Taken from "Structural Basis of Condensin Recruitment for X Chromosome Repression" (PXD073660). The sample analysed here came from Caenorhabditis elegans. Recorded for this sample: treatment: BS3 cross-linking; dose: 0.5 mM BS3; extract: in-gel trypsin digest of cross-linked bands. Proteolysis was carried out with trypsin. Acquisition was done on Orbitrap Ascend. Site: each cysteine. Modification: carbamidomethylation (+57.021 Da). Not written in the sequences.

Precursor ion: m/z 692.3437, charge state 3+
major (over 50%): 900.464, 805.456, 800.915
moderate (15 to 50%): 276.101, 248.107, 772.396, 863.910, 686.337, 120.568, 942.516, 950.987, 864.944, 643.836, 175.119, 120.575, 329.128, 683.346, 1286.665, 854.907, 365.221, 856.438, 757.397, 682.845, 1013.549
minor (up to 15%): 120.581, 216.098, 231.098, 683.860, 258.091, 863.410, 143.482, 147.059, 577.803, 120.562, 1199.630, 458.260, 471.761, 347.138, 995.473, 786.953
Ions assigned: y1 +R (175.12) | y6 (805.46) | y7 +H (942.52) | y7^2 (471.76) | y8 +A (1013.55) | y9 +W (1199.63) | y10 +S (1286.67) | y10^2 (643.84) | y12^2 +QV (757.40) | y13^2 +S (800.92) | y14^2 +Q (864.94) | y15^2 +A (900.46) | y16^2 +T (950.99) | b2 +[+43.0058]-MT (276.10) | b3 +A (347.14) | y14-17^2 (856.44) | b2-18 (258.09) | b3-18 (329.13) | a1 (147.06) | a2 (248.11) | parent-18^3 (686.34) | int QS (216.10)
Proposed peptide: [+43.0058]-MTAQSQVSWAHPEYIKR, 85%
Chemical formula: C91H139N27O27S | Calculated monoisotopic mass: 2074.0054 Da | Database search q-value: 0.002 | Order not shown by the fragments: Q6-V7, P12-K16